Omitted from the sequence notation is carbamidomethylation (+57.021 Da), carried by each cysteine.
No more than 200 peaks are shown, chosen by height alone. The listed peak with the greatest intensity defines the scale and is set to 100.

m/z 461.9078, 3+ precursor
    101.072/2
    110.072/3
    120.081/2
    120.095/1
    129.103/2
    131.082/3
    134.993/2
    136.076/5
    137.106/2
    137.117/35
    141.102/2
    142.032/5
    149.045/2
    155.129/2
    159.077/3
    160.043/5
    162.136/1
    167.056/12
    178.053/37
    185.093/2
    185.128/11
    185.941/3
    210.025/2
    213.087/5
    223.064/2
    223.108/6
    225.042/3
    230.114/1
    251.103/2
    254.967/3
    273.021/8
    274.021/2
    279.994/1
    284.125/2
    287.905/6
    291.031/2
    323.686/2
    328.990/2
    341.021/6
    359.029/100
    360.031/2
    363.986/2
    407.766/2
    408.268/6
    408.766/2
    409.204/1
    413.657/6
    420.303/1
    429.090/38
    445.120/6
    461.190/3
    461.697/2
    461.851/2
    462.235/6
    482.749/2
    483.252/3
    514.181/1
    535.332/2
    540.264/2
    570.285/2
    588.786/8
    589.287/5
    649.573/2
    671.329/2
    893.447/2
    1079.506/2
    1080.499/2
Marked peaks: y1 = 185.128, y3 = 420.303, y4 = 535.332, y7 = 893.447, y8++ = 482.749, y9 = 1079.506, y9++ = 540.264, y10++ = 588.786, y5-NH3++ = 323.686, imm(Q) = 101.072, y10++ isotope = 589.287
Top candidate: K(+8.01)APDADDQDVK(+8.01)R(+10.01)
How sure: medium, 80%
Precursor neutral mass: 1382.702 Da

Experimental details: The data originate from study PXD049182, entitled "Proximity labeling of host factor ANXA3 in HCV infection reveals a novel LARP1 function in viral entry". Recorded for this sample: organism: Homo sapiens; hepatitis C virus; strain: Huh7.5; material: cell lysate streptavidin pull-down; extract: biotinylated proteins, streptavidin enrichment, in-gel trypsin digest. Peptides were produced with trypsin as the protease. Instrument = Q Exactive; fragmentation = HCD.